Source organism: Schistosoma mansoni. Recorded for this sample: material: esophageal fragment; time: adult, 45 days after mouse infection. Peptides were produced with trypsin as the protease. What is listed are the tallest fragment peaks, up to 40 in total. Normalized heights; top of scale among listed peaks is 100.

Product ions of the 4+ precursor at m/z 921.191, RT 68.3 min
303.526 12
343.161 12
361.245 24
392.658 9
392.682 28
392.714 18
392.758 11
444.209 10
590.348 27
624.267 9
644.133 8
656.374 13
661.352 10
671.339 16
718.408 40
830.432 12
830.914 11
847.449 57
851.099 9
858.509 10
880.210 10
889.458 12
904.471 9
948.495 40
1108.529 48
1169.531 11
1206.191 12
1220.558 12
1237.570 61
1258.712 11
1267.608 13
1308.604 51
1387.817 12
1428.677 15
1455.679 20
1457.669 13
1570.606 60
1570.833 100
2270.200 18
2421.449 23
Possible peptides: {"TKNQLANQC[+57.0215]QEIQSQLDNLFAEC[+57.0215]TEQTQTIK": "90%"}
Protein match: Paramyosin (A0A3Q0KEE5)
Protein's organism: Schistosoma mansoni
Peak identities:
mz,ion
343.161,int(LDN)
361.245,y3
444.209,int(SQLD)
590.348,y5
656.374,b6
718.408,y6
830.432,y7-NH3
847.449,y7
948.495,y8
1108.529,y9
1169.531,b10-NH3
1220.558,y10-NH3
1237.570,y10
1308.604,y11
1428.677,b12
1455.679,y12